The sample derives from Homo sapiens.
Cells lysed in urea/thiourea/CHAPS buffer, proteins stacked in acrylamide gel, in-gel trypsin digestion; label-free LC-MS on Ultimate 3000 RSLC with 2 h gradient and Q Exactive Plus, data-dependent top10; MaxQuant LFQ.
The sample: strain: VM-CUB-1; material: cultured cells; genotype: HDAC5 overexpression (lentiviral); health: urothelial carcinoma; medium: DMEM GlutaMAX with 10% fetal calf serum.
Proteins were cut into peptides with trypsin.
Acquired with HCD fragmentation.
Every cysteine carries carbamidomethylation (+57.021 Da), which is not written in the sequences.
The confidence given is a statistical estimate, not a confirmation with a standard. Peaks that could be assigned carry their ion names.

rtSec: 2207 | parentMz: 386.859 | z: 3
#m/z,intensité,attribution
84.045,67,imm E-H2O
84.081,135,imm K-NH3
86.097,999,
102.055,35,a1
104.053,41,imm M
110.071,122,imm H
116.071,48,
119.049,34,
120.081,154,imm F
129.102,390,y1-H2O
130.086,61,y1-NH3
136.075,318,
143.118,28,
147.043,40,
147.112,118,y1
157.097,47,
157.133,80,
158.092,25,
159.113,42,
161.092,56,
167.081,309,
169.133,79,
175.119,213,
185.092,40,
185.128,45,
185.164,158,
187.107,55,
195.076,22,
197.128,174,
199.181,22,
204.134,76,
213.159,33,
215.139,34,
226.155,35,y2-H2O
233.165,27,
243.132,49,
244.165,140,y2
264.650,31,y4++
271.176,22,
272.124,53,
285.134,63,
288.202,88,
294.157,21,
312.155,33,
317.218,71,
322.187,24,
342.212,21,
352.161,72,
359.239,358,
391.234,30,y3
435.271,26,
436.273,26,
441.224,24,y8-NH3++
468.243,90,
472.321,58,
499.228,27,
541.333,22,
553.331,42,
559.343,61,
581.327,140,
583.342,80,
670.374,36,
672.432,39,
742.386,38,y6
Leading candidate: EMGVDVHFPK
How sure: 90%
Mods: none
Elemental formula: C52H79N13O15S
Theoretical neutral mass: 1157.5539 Da
Share of listed intensity explained: 24%
Backbone bonds with an ion: 5 of 9
Protein: Neuroblast differentiation-associated protein AHNAK (AHNAK, Q09666)
Organism: Homo sapiens
Neutral mass: 1157.555 Da
Residues whose order the peaks leave open: E1-V4, D5-V6